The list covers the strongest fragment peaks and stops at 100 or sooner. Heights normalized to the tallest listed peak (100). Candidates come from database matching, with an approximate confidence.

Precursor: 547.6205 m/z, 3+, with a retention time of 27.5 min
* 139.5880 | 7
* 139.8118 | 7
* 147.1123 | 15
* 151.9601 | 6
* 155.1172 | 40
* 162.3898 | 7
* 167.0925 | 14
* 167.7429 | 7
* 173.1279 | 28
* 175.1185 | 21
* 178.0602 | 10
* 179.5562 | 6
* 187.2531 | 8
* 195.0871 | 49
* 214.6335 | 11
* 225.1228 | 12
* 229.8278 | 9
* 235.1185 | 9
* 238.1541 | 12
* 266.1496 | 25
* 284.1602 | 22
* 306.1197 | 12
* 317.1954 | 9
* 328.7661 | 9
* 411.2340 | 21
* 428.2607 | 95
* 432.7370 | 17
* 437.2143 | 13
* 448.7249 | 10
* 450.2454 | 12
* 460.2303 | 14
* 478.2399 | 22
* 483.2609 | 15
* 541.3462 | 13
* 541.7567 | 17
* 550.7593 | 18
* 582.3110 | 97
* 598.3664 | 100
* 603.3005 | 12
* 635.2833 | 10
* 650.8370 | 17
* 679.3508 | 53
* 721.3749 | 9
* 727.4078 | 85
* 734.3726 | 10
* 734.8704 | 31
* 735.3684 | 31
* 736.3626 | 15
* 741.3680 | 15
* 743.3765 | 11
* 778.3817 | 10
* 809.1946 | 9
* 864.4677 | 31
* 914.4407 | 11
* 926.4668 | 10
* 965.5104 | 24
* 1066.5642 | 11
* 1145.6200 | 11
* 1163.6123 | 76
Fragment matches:
  175.1185 y1
  428.2607 y4
  214.6335 y4++
  541.3462 y5
  598.3664 y6
  727.4078 y7
  864.4677 y8
  432.7370 y8++
  965.5104 y9
  483.2609 y9++
  1066.5642 y10
  1163.6123 y11
  582.3110 y11++
  650.8370 y12++
  679.3508 y13++
  743.3765 y14++
  284.1602 b2
  478.2399 b4
  914.4407 b8
  550.7593 b10++
  411.2340 y4-NH3
  734.3726 y14-H2O++
  734.8704 y14-NH3++
  266.1496 b2-H2O
  460.2303 b4-H2O
  448.7249 b8-H2O++
  541.7567 b10-H2O++
  450.2454 a4
  167.0925 int. GH-CO
  195.0871 int. GH
  235.1185 int. HP
  437.2143 int. HPTT
  735.3684 y14-NH3++ M+1
Possible peptides:
1. [+42.0106]-LQGHPTTHEGLPGVR (confidence 0.85)
2. something else (confidence 0.15)
Mods: acetylation on the N-terminus
Formula: C71H113N23O22
Theoretical neutral mass: 1639.8431 Da
Error: -2.1 ppm
Share of listed intensity explained: 77%
Bonds covered: 12 of 14
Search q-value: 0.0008
Species: Flavobacterium johnsoniae
Observed mass: 1639.840 Da
Residues the ladder does not order: P12-V14

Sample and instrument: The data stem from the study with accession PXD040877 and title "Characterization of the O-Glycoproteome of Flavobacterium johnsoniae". Organism of origin: Flavobacterium johnsoniae UW101. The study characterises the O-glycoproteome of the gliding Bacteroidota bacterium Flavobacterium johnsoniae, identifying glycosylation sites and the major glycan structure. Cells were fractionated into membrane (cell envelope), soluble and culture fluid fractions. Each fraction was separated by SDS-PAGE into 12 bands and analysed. Sample conditions: strain: UW101; extract: SDS-PAGE gel bands, trypsin digest. The digestion used trypsin. Mass spectrometer: Orbitrap Fusion Lumos.